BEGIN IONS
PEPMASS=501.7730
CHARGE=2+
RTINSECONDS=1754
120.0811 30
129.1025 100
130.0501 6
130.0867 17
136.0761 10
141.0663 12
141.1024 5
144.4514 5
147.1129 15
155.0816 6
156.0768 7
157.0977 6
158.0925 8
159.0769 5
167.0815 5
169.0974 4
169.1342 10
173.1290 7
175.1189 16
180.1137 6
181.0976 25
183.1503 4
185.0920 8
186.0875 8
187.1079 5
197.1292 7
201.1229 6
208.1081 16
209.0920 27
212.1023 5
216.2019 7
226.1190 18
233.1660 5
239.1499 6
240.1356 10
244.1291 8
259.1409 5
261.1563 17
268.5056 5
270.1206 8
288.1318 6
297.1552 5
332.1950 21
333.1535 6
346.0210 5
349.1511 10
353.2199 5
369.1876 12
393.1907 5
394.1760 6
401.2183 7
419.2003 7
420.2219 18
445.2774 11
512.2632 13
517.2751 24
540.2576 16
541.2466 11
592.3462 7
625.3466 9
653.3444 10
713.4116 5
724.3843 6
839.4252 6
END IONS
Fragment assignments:
- y1 +K, 147.1129
- y2 +N, 261.1563
- y3 +A, 332.1950
- y4 +I, 445.2774
- y5 +F, 592.3462
- b2 +QP, 226.1190
- b3 +A, 297.1552
- y1-18, 129.1025
- y1-17, 130.0867
- y2-17, 244.1291
- b2-18, 208.1081
- b2-17, 209.0920
- b4-18, 393.1907
- b4-17, 394.1760
- b5-18, 540.2576
- b5-17, 541.2466
- b6-18, 653.3444
- b7-18, 724.3843
- int ANF, 333.1535
- immonium F, 120.0811
Best hit: QPANFIANK
Conf.: 99%
Modified residues: none; Molecular formula: C45H71N13O13; Backbone bonds with an ion: 7 of 8; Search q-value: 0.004; Stretches of unproven order: Q1-P2

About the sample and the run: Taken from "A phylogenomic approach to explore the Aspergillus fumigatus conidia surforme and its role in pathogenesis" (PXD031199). Trypsin shaving of 1e9 conidia for 5 min at 37 C, filtered, acidified, dried; nanoLC (C18, 90 min gradient) on Q Exactive HF, Top15 DDA, positive mode. Sample conditions: material: conidial surface peptides (trypsin shaving); medium: potato dextrose agar. The digest was prepared with trypsin. The instrument used was Q Exactive HF.